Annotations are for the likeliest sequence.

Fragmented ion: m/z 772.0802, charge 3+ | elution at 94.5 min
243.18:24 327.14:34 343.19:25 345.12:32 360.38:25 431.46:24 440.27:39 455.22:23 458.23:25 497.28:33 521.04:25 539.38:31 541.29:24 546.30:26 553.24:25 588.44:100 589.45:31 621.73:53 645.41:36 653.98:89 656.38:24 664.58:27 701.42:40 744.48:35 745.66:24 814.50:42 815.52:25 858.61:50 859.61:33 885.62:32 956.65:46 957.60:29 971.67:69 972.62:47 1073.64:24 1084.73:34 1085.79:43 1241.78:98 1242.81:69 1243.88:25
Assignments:
* 588.44 = y6
* 701.42 = y7 +L
* 814.50 = y8 +L
* 885.62 = y9 +A
* 956.65 = y10 +A
* 1241.78 = y13 +PST
* 621.73 = y13²⁺
* 360.38 = b4
* 1073.64 = b12
* 1084.73 = b24²⁺
* 343.19 = b4-NH3
* 656.38 = b8-H2O
* 589.45 = y6 iso1
* 815.52 = y8 iso1
* 957.60 = y10 iso1
* 1242.81 = y13 iso1
Peptide: SNSAATAAASLQPSTAALLGLVDGK - very likely
Mods: none
Monoisotopic mass: 2313.2176 Da
Error: +0.5 ppm
Explained intensity: 45%
Bond coverage: 8 of 24
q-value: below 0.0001
Source protein: Myosin J (TGME49_257470, A0A125YHI7)
Protein positions: 228-252

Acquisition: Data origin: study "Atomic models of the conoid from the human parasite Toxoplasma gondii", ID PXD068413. The sample was prepared from Toxoplasma gondii. Proteolysis was carried out with trypsin. For these measurements the instrument was Orbitrap Eclipse. Low-resolution MS/MS; allow 0.5 m/z on fragment masses.